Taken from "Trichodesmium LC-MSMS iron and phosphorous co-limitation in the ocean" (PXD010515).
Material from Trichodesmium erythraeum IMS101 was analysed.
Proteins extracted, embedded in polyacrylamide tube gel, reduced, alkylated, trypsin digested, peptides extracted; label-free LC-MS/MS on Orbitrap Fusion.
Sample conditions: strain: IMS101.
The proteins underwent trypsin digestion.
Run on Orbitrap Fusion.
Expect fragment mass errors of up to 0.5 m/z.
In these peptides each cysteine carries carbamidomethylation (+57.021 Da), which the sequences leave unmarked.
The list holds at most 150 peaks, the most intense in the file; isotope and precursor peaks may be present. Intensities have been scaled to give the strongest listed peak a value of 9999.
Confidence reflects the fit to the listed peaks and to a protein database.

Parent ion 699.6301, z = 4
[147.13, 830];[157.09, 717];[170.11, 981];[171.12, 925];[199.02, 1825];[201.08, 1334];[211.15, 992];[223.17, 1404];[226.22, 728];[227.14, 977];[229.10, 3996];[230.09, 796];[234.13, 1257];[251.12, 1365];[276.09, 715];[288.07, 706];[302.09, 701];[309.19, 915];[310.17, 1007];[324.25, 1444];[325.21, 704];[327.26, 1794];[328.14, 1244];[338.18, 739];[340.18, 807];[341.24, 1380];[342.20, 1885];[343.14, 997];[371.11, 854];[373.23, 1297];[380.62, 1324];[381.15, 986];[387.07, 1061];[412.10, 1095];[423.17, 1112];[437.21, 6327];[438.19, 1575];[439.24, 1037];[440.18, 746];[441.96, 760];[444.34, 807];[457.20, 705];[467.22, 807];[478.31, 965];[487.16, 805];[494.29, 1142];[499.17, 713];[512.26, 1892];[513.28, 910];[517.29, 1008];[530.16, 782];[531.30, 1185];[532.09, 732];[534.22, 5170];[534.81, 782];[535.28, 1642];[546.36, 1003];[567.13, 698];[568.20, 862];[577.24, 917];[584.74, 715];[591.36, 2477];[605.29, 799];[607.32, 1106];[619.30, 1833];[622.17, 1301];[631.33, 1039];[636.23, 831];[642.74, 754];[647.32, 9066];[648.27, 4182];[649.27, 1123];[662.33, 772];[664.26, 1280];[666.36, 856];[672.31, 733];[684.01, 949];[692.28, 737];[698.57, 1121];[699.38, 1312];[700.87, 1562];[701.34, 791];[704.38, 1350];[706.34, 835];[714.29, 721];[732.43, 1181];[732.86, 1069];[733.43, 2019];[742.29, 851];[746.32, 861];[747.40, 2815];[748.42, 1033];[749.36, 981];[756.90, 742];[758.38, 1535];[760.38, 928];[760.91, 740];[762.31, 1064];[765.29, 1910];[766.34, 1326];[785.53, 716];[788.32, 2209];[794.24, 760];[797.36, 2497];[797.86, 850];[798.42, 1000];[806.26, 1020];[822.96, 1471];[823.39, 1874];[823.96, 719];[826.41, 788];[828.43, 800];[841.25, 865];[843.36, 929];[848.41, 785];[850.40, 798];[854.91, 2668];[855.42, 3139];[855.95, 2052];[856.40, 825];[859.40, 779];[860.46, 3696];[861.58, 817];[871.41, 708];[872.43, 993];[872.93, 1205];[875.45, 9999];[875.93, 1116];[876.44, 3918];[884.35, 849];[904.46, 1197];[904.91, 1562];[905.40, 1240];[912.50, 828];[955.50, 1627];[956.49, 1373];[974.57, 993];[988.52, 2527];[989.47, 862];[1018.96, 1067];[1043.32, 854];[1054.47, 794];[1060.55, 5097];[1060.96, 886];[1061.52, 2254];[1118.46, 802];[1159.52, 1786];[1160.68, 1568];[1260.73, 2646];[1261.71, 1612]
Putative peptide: HIADPLIDLVDEGM(ox)TVSILRPLFSK (confidence 99%)
Chemical formula: C126H207N31O38S; Monoisotopic mass: 2794.4939 Da; Explained intensity: 36%; Cleavages seen: 20 of 24; Source protein: Metal-dependent carboxypeptidase (Tery_3995, Q10XK6); Organism: Trichodesmium erythraeum; Order taken from the database: H1-I2, A3-D4, T15-V16, S17-I18
Interpreted peaks: 147.13 -> y1, 234.13 -> y2, 251.12 -> b2, 324.25 -> b6++, 381.15 -> y3, 437.21 -> b4, 494.29 -> y4, 534.22 -> b5, 591.36 -> y5, 647.32 -> b6, 648.27 -> b6 M+1, 666.36 -> b12++, 704.38 -> y12++, 732.86 -> y13++, 747.40 -> y6, 748.42 -> y6 M+1, 760.38 -> b7, 797.36 -> y14++, 855.42 -> y15++, 859.40 -> b16-H2O++, 860.46 -> y7, 861.58 -> y7 M+1, 875.45 -> b8, 904.46 -> y16++, 988.52 -> b9, 989.47 -> b9 M+1, 1060.55 -> y9, 1260.73 -> y11, 1261.71 -> y11 M+1